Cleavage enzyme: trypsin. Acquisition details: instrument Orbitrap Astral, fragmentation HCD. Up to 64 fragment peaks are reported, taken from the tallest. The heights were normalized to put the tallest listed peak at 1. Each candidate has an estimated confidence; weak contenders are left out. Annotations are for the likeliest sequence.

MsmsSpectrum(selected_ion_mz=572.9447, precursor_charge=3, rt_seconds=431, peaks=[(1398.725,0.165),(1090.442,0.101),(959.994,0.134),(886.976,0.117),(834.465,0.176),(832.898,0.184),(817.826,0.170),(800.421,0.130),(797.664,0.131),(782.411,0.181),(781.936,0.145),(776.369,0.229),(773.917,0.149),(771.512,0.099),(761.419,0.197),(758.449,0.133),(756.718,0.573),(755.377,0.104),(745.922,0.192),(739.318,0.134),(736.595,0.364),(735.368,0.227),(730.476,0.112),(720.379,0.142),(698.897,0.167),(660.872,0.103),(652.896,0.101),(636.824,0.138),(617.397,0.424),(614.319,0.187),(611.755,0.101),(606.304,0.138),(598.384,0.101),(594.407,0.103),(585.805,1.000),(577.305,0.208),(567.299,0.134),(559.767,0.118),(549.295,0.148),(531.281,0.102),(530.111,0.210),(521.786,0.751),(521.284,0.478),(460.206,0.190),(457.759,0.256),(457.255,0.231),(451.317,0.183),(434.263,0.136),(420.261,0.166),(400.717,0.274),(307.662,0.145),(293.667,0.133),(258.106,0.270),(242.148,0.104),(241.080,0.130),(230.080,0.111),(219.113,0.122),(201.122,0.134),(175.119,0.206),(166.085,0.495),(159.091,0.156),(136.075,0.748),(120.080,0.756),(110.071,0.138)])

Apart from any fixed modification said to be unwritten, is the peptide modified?
Yes, it carries a TMTpro tag on the N-terminus and oxidation on M10.

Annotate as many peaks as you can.
166.09 is y1, 614.32 is b3, 307.66 is b3^2, 800.42 is b5, 400.72 is b5^2, 457.26 is b6^2, 521.28 is b7^2, 585.81 is b8^2, 776.37 is b11^2, 219.11 is y2-H2O, 782.41 is b5-H2O, 110.07 is immonium H, 120.08 is immonium F, 136.08 is immonium Y, 457.76 is b6^2 M+1

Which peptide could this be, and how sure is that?
[TMTpro]-DGHVSLQEYM[Oxidation]AF, 98%